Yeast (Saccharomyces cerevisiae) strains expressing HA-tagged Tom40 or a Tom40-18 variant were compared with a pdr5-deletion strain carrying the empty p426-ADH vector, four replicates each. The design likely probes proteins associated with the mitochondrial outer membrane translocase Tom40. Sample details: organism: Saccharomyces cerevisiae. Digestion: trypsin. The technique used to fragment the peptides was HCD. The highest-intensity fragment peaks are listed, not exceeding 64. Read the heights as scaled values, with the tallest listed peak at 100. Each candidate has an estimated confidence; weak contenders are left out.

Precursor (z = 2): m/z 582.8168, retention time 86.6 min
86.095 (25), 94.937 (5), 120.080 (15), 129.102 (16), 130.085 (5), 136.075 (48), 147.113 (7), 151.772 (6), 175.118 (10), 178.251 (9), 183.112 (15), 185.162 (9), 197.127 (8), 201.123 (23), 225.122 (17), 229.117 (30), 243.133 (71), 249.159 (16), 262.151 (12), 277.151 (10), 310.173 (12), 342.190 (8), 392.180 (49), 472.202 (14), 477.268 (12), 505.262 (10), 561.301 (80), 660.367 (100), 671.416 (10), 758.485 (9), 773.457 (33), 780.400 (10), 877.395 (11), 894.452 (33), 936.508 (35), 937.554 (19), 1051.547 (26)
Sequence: IDYIVGLESR
Conf.: confident
Close rivals: none in contention
PTMs: none; Share of listed intensity explained: 70%; Backbone bonds with an ion: 7 of 9; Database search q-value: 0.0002; Precursor neutral mass: 1163.619 Da
Ion assignments:
y1	175.118
y2	262.151
y5	561.301
y6	660.367
y7	773.457
y8	936.508
y9	1051.547
b2	229.117
b3	392.180
b4	505.262
a2	201.123
a4	477.268
internal LE-H2O	225.122
internal LE	243.133
imm(L/I)	86.095
imm(Y)	136.075